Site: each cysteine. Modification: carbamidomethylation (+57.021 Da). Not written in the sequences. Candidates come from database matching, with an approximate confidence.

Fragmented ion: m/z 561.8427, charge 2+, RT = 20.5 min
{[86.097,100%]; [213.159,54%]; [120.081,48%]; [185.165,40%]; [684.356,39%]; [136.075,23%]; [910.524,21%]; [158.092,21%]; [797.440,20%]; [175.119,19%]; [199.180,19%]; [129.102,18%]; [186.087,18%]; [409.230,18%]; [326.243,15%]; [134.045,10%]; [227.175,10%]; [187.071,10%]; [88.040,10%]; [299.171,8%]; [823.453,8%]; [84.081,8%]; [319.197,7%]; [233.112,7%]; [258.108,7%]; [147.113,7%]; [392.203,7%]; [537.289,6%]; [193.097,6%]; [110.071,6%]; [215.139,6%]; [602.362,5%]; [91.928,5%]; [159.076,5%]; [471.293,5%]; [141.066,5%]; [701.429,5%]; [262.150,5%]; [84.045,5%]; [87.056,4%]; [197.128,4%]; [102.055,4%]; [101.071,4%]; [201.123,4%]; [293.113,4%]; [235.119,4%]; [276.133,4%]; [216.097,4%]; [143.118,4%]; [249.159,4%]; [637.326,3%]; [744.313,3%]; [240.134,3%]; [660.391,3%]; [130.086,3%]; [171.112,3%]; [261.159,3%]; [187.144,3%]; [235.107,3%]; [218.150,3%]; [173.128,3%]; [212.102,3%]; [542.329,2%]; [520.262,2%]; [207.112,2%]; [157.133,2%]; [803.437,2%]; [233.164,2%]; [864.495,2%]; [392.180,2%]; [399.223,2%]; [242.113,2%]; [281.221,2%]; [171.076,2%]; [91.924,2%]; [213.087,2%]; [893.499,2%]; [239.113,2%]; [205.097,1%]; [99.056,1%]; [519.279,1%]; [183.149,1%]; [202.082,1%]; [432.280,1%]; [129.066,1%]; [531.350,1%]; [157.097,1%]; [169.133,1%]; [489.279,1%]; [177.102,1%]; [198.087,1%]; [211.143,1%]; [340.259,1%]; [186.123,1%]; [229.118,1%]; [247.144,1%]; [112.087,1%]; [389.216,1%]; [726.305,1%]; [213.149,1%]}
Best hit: VLLIFQPHR (confident)
Modifications: none; Elemental formula: C54H87N15O11; Calculated mass: 1121.6709 Da; Mass error: -0.1 ppm; Share of listed intensity explained: 61%; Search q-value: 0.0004; Organism: Coprothermobacter proteolyticus; Observed mass: 1121.671 Da
Peak identities:
| m/z | ion |
|---|---|
| 84.045 | Q-17 immonium |
| 86.097 | L/I immonium |
| 101.071 | Q immonium |
| 110.071 | H immonium |
| 112.087 | R-17 immonium |
| 120.081 | F immonium |
| 158.092 | y1-17 |
| 175.119 | y1 |
| 185.165 | a2 |
| 199.180 | internal LL-28 |
| 213.159 | b2 |
| 227.175 | internal LL |
| 233.164 | internal IF-28 |
| 235.119 | internal PH |
| 261.159 | internal IF |
| 276.133 | internal FQ |
| 326.243 | b3 |
| 340.259 | internal LLI |
| 389.216 | internal IFQ |
| 392.203 | y3-17 |
| 399.223 | y6(2+) |
| 409.230 | y3 |
| 519.279 | y4-18 |
| 520.262 | y4-17 |
| 537.289 | y4 |
| 684.356 | y5 |
| 797.440 | y6 |
| 893.499 | y7-17 |
| 910.524 | y7 |

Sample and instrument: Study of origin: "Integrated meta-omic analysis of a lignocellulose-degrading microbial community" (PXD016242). Experimental condition: organism: SEM1b microbial consortium (Ruminiclostridium thermocellum, Coprothermobacter proteolyticus, Methanothermobacter thermautotrophicus and others); material: cells from culture; medium: spruce cellulose medium; time: 18 h. Proteins were cut into peptides with trypsin. Mass spectrometer: Q Exactive. Fragmentation method: HCD.